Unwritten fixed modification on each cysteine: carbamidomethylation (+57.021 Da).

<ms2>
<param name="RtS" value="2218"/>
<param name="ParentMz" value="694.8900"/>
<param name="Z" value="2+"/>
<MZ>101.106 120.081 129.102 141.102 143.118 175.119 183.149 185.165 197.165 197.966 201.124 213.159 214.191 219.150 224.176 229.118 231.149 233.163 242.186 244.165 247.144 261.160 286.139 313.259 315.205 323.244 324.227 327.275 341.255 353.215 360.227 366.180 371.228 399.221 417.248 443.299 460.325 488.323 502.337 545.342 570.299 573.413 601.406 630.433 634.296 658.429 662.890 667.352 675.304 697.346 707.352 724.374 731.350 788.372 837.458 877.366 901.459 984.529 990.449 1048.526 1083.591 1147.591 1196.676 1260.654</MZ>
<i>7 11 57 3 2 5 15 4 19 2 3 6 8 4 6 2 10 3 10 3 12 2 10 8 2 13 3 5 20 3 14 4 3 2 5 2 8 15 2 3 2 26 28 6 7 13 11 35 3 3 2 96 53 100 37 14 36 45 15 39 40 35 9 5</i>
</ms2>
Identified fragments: y8 (788.372) | y8-CH4SO (724.374) | y7 (731.350) | y10-CH4SO (984.529) | y11-CH4SO (1083.591) | y10 (1048.526) | y9-CH4SO (837.458) | y9 (901.459) | y7-CH4SO (667.352) | y11 (1147.591) | b5 (601.406) | a5 (573.413) | b3 (341.255) | b4 (488.323) | int. IVF (360.227) | b6 (658.429) | b3-H2O (323.244) | int. VF (247.144) | immonium F (120.081) | p-CH4SO++ (662.890) | b2 (242.186) | y12-CH4SO (1196.676) | a4 (460.325) | a3 (313.259) | a2 (214.191) | y6 (634.296) | a1 (101.106) | int. IV (213.159) | b2-H2O (224.176) | a6 (630.433) | int. VFIG (417.248) | y1 (175.119) | int. VF-CO (219.150) | y7++ (366.180) | int. IV-CO (185.165) | int. FI-CO (233.163) | b3-NH3 (324.227) | y6-CH4SO (570.299) | int. FI (261.160)
Rank 1: KIVFIGPPGSAM[+15.9949]R (99%)
Cleavages seen: 7 of 12
Protein: Biotin carboxylase (SMACR_09567, A0A8S8ZG96)
Residues: 162-174
Measured neutral mass: 1387.765 Da

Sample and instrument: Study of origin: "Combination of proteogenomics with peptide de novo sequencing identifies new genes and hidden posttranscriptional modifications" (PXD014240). The sample was obtained from Sordaria macrospora. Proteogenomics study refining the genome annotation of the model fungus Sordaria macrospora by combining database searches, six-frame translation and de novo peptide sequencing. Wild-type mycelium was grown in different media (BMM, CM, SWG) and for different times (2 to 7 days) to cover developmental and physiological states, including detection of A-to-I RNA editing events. Sample details: strain: R19027 (wild type); genotype: wild type; genome: PRJNA391581; material: mycelium; time: 7 days; medium: BMM liquid medium; method: trypsin digestion, pH 8. Proteins were digested with trypsin.